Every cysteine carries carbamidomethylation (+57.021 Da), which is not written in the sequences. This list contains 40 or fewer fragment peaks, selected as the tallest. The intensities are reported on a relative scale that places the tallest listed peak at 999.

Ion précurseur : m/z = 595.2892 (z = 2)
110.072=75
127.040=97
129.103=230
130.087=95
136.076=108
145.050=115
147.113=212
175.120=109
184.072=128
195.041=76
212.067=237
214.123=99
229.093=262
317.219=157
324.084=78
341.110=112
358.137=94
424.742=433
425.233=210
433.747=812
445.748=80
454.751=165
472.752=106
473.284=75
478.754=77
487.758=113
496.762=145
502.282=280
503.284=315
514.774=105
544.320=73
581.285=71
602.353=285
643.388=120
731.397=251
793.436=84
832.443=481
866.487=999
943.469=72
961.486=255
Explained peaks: 147.113 y1 +K, 317.219 y3 +GI, 503.284 y5 +GE, 602.353 y6 +V, 731.397 y7 +E, 832.443 y8 +T, 961.486 y9 +E, 229.093 b2 +NN, 358.137 b3 +E, 129.103 y1-H2O, 130.087 y1-NH3, 943.469 y9-H2O, 212.067 b2-NH3, 341.110 b3-NH3
Peptide: NNETEVGEGIK (99%)
PTMs: none | Molecular formula: C48H80N14O21 | Mass error: +1.3 ppm | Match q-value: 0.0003 | Residues the ladder does not order: G7-E8, G9-I10

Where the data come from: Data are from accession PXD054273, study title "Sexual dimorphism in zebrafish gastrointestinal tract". The material is from Danio rerio. The sample: material: gastrointestinal tract. Enzymatic digestion was performed using trypsin. Data were collected with HCD fragmentation on Q Exactive HF.